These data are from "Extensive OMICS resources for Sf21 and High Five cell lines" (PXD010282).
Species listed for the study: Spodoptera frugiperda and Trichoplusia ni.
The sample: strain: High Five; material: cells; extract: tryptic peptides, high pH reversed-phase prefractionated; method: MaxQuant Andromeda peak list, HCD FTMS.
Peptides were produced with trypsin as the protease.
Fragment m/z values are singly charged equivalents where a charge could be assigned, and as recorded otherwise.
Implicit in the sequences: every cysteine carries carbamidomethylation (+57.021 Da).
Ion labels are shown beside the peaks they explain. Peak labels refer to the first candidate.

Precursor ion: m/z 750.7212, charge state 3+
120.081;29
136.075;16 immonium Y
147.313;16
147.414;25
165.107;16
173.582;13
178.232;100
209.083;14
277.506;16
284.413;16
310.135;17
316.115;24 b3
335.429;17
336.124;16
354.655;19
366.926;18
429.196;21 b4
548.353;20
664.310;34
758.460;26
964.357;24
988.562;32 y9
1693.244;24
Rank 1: EDALAGDISYNLTENIASLIK [tentative]